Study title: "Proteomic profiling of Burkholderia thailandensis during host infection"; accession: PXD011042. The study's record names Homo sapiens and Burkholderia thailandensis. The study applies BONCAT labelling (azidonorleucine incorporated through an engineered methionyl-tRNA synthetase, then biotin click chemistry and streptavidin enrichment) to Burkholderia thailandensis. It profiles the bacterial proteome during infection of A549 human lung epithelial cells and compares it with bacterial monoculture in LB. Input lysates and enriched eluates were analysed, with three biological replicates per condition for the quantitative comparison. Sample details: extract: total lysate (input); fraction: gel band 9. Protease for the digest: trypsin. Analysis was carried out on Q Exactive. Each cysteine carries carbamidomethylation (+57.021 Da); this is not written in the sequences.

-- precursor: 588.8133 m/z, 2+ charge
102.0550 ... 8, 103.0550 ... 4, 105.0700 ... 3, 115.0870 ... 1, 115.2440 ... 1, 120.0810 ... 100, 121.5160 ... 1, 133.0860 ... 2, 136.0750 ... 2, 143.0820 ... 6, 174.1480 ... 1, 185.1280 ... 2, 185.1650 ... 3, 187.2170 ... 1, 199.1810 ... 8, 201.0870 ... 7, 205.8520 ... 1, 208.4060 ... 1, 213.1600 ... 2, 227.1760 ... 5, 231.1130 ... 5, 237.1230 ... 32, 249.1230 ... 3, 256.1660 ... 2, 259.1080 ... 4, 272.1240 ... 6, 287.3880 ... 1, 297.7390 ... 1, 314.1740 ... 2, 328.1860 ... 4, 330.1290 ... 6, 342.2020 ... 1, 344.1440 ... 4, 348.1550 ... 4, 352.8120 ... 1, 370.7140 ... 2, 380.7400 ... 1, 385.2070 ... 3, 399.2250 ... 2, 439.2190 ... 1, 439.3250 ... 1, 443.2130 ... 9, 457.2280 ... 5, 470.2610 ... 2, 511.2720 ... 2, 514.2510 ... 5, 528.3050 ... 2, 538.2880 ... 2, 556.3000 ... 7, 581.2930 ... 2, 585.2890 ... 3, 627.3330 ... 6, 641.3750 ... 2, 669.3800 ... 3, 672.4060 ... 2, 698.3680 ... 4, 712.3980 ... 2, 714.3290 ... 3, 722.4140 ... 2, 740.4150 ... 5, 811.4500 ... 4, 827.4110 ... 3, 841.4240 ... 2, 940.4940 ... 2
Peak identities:
  237.1230 y2
  227.1760 b2
  342.2020 b3
  457.2280 b4
  556.3000 b5
  669.3800 b6
  740.4150 b7
  811.4500 b8
  940.4940 b9
  348.1550 y3-H2O
  439.2190 b4-H2O
  538.2880 b5-H2O
  722.4140 b7-H2O
  199.1810 a2
  528.3050 a5
  115.0870 internal AA-CO
  143.0820 internal AA
  185.1280 internal LA
  185.1650 internal VL-CO
  201.0870 internal AE
  213.1600 internal VL
  256.1660 internal LAA
  272.1240 internal AAE
  328.1860 internal DVL
  330.1290 internal DDV
  344.1440 internal LDD
  385.2070 internal LAAE
  399.2250 internal DVLA
  443.2130 internal LDDV
  102.0550 E immonium
  120.0810 F immonium
Shortlist:
1. LLDDVLAAEFA	confident, 99%
PTMs: none | Mass error: +3.9 ppm | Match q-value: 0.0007 | Protein match: Isochorismatase family protein (BTH_I2926, Q2SUG6) | Residues: 173-183 | Residues whose order the peaks leave open: F10-A11